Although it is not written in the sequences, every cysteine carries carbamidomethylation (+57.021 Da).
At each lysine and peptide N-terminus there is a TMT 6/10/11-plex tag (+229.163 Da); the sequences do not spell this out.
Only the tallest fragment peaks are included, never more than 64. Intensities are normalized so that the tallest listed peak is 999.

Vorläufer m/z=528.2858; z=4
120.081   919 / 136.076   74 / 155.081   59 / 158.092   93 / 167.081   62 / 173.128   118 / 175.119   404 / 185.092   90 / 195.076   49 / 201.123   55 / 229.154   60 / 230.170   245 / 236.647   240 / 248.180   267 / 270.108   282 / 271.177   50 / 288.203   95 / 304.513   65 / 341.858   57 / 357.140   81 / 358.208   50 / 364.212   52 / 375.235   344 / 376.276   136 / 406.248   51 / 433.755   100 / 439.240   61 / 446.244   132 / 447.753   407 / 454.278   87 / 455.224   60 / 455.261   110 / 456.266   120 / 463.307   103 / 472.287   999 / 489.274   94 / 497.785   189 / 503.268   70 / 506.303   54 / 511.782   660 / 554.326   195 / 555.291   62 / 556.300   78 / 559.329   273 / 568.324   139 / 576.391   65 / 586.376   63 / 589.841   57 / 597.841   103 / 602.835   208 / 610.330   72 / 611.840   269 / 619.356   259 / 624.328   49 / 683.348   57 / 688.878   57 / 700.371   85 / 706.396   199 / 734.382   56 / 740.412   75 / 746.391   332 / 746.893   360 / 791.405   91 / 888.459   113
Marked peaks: {"175.119": "y1 +R", "288.203": "y2 +L", "375.235": "y3 +S", "472.287": "y4 +P", "236.647": "y4²⁺", "619.356": "y5 +F", "734.382": "y6 +D", "791.405": "y7 +G", "888.459": "y8 +P", "447.753": "b5²⁺", "511.782": "b6²⁺ +Q", "568.324": "b7²⁺ +I", "611.840": "b8²⁺ +S", "688.878": "b10²⁺ +PG", "746.391": "b11²⁺ +D", "158.092": "y1-NH3", "271.177": "y2-NH3", "358.208": "y3-NH3", "454.278": "y4-H2O", "455.261": "y4-NH3", "740.412": "b4-NH3", "439.240": "b5-NH3²⁺", "503.268": "b6-NH3²⁺", "602.835": "b8-H2O²⁺", "155.081": "internal-PG", "167.081": "internal-SP-H2O", "173.128": "internal-IS-CO", "185.092": "internal-SP", "201.123": "internal-IS", "270.108": "internal-PGD", "357.140": "internal-SPGD", "120.081": "imm. F", "230.170": "whole tag", "746.893": "b11²⁺ M+1"}
Suggested sequence: IEREHQISPGDFPSLR
How sure: near certain, 99%
Formula: C90[13C]4H149N26[15N]O28 | Mass error: -1.4 ppm | Intensity explained: 71% | Source protein: EH domain-containing protein 1 (EHD1, Q9H4M9) | Protein positions: 342-357 | Residues the ladder does not order: I1-H5

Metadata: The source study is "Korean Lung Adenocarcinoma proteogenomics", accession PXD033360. The sample under study is from Homo sapiens. Conditions of this sample: material: lung tissue; clinical group: never-smoker lung adenocarcinoma without EGFR or ALK alteration; extract: tryptic peptides, high-pH reversed-phase fraction, global proteome; fraction: 8. The protease used was trypsin. The mass spectrometer used was Q Exactive, with HCD as the fragmentation method.